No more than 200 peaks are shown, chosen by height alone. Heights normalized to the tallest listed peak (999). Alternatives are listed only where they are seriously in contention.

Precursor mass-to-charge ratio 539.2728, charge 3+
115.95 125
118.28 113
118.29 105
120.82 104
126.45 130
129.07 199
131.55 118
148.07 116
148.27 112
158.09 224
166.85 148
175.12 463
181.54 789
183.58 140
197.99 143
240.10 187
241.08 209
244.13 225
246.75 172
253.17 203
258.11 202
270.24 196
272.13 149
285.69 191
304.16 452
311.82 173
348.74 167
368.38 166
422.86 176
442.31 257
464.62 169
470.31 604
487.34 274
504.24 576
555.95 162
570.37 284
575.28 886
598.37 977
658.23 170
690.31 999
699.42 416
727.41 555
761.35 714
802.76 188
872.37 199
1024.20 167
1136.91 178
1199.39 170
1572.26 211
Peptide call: IRSLQEQADAAEER
Match confidence: 0.99
Matched intensity: 59% | Bonds covered: 9 of 13 | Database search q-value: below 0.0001 | Source protein: Tropomyosin 1, alpha (Tpm1, E9Q455) | Residues: 14-27 | Neutral mass: 1614.797 Da | Stretches of unproven order: I1-L4, A11-E12
Fragment assignments: {"158.09": "y1-NH3", "175.12": "y1", "240.10": "int QE-H2O", "253.17": "b2-NH3", "258.11": "int QE", "272.13": "int AAE", "304.16": "y2", "442.31": "a4", "470.31": "b4", "504.24": "y4", "570.37": "a5", "575.28": "y5", "598.37": "b5", "690.31": "y6", "699.42": "a6", "727.41": "b6", "761.35": "y7", "872.37": "y8-NH3"}

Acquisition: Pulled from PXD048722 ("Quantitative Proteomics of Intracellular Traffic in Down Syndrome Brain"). Sample: Mus musculus. Protein digestion was performed with trypsin. Acquired on Orbitrap Fusion.